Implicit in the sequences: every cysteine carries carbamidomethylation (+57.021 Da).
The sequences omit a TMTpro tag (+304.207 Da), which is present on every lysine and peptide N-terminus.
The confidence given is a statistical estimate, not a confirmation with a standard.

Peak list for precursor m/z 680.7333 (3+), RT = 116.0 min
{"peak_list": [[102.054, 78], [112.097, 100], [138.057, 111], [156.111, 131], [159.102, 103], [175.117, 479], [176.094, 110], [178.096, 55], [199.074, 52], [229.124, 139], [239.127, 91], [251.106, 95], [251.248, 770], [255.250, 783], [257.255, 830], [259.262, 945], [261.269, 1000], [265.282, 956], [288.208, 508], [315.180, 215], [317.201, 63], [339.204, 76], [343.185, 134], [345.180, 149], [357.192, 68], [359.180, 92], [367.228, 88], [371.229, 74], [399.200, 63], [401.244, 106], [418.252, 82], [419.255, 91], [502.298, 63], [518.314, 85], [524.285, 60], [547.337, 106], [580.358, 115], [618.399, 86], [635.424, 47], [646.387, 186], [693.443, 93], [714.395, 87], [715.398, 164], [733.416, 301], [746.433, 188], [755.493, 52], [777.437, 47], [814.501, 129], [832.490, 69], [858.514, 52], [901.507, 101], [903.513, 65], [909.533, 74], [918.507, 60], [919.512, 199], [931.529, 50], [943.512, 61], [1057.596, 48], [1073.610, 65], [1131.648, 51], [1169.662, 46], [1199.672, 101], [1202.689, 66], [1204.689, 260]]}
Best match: NVQSVSIVDTELK
Match probability: 0.90
Alternative assignments: none in contention
Molecular formula: C77[13C]14H156N18[15N]4O29 | Theoretical neutral mass: 2039.1760 Da | Precursor error: +1.0 ppm | Matched intensity: 13% | Bonds covered: 7 of 12 | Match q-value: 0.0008
Fragment ions: imm(E) = 102.054 | b1 = 419.255 | a3 = 618.399 | b3 = 646.387 | y3 = 693.443 | b4-H2O = 715.398 | b4 = 733.416 | b5 = 832.490 | b6-H2O = 901.507 | y5 = 909.533 | b6 = 919.512 | b8 = 1131.648
Probably mixed in: LEAQLVDLR [z=2] - y1 = 175.117 | y4 = 502.298 | b2 = 547.337 | b4 = 746.433 | y8 = 943.512 | b7 = 1073.610

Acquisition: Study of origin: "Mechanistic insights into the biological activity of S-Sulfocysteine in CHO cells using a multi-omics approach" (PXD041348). Sample from Cricetulus griseus. Experimental condition: run type: fraction series; strain: CHO-K1 GS; material: cells; extract: tryptic peptides, high pH reversed-phase fraction; fraction: fraction 2. Cleavage enzyme: trypsin. Instrument for these spectra: timsTOF Pro.